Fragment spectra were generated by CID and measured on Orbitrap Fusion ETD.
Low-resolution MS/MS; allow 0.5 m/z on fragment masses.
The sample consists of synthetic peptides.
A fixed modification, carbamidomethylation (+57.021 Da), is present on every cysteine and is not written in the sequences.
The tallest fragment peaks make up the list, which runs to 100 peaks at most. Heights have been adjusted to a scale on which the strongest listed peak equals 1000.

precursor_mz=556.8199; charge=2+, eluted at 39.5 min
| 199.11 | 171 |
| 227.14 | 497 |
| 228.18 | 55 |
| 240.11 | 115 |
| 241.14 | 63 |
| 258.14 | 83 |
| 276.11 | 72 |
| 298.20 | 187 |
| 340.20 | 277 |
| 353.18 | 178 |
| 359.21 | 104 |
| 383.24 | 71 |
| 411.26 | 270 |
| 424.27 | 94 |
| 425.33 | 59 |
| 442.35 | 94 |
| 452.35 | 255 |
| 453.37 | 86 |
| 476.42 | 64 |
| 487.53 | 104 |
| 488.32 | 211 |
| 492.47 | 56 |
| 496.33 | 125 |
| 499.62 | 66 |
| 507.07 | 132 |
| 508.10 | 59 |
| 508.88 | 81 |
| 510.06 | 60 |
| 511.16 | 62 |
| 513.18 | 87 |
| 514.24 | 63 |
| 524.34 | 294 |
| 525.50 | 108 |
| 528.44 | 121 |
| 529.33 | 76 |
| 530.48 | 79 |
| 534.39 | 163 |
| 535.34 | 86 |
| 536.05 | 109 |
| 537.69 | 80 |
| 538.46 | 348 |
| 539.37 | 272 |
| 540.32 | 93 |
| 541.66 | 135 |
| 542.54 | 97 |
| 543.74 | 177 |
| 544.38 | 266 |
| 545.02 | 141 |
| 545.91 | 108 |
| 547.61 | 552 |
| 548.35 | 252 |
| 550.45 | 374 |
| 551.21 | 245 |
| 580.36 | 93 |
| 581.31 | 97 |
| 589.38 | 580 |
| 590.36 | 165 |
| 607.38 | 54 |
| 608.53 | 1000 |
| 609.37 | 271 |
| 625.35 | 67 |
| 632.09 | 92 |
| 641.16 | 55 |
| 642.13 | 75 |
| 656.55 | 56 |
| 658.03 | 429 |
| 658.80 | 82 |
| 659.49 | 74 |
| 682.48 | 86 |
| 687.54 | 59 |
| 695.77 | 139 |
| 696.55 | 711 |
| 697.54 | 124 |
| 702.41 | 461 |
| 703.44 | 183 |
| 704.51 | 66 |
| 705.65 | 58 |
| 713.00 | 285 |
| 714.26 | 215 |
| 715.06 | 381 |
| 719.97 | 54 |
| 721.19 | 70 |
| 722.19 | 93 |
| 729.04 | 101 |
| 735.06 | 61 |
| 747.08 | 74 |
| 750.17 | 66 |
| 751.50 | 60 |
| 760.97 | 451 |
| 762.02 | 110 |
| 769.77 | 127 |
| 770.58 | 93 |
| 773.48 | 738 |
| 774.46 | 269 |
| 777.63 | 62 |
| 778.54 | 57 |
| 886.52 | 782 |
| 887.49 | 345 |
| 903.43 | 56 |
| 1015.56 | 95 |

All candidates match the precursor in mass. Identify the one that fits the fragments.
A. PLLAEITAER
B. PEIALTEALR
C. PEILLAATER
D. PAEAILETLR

B; PEIALTEALR.

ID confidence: 0.99
Ions assigned: 359.21 is y3; 488.32 is y4; 589.38 is y5; 702.41 is y6; 773.48 is y7; 886.52 is y8; 1015.56 is y9; 227.14 is b2; 340.20 is b3; 411.26 is b4; 524.34 is b5; 625.35 is b6; 607.38 is b6-H2O; 199.11 is a2; 383.24 is a4; 547.61 is parent-H2O^2; 525.50 is b5 13C; 590.36 is y5 13C; 703.44 is y6 13C; 774.46 is y7 13C; 887.49 is y8 13C